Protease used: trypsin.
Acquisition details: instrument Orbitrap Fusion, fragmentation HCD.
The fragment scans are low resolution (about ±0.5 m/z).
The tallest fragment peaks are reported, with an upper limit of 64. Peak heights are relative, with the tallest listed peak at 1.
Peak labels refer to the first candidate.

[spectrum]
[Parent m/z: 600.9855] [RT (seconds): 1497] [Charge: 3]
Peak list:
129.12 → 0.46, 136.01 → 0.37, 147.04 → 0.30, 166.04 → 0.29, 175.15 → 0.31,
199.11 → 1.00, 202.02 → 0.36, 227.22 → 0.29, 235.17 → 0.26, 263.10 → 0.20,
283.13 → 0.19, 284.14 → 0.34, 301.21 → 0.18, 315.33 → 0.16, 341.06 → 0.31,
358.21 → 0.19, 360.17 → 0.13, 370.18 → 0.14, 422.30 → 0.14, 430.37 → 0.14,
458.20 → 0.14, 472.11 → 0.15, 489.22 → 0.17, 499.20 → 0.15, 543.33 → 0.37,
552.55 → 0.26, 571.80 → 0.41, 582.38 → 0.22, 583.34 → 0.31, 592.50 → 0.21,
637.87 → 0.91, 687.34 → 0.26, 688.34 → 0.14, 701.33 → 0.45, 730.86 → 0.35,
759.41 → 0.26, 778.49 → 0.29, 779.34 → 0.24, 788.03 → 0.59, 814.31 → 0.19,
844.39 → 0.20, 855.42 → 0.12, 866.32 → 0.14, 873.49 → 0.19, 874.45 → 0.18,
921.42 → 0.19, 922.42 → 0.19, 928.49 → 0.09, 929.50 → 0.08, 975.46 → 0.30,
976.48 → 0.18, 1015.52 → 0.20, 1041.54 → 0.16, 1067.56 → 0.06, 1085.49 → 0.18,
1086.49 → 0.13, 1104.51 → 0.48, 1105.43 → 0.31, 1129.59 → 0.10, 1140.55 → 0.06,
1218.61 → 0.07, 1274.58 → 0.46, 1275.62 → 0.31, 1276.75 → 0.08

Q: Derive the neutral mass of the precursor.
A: 1799.935 Da = 3 × (m/z − 1.00728).

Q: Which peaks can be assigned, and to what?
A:
y1 147.04
y6 759.41
y7 874.45
y8 975.46
y9 1104.51
y11 1274.58
y11^2+ 637.87
y12^2+ 687.34
y13^2+ 730.86
y14^2+ 788.03
y15^2+ 844.39
b2 227.22
b3 341.06
y1-H2O 129.12
a2 199.11
y8 13C 976.48
y9 13C 1105.43
y11 13C 1275.62

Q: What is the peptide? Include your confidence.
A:
1. ILNSVGIETDQQRAEK	almost certain, 99%

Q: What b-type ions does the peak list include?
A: b2 and b3.

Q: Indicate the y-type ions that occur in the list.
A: y1, y6, y7, y8, y9, y11, y12, y13, y14 and y15.